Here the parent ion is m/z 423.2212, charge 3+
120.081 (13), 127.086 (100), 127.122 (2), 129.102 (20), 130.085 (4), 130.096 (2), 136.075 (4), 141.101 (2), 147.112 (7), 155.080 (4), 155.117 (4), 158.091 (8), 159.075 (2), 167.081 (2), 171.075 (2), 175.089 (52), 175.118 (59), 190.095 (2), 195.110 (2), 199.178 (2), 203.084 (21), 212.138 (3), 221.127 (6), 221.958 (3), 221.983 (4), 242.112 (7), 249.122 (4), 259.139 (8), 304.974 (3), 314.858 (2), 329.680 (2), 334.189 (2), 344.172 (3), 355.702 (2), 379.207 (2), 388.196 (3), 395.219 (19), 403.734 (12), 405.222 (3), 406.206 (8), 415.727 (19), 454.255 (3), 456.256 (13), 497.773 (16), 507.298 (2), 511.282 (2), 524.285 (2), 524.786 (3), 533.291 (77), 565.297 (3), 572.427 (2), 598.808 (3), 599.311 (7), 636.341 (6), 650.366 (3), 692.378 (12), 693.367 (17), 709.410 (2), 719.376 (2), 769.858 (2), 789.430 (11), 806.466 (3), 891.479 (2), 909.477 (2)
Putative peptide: AMASTPPRPPSR [99%]
Modifications: none | Theoretical neutral mass: 1266.6503 Da | Error: -6.7 ppm | Matched intensity: 51% | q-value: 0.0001 | From protein: Dual E2 ubiquitin-conjugating enzyme/E3 ubiquitin-protein ligase BIRC6 (Birc6, O88738) | Species: Mus musculus | Measured neutral mass: 1266.642 Da | Order not shown by the fragments: P7-R8, P10-S11
What each peak is:
- y1-NH3, 158.091
- internal AS, 159.075
- a2, 175.089
- y1, 175.118
- b2, 203.084
- y7-NH3++, 395.219
- y7++, 403.734
- y8++, 454.255
- y4, 456.256
- y9++, 497.773
- y10-H2O++, 524.285
- y10-NH3++, 524.786
- y10++, 533.291
- y11++, 598.808
- y6-NH3, 692.378
- y6, 709.410
- y7-NH3, 789.430
- y7, 806.466
- b9, 909.477

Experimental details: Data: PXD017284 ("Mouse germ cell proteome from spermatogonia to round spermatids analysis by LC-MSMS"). This sample is of Mus musculus origin. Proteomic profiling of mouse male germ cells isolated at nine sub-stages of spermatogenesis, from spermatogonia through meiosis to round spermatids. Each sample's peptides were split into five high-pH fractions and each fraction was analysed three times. Conditions of this sample: material: male germ cells; fraction: fraction 5. Digest: trypsin. Which instrument and fragmentation? Q Exactive HF and HCD.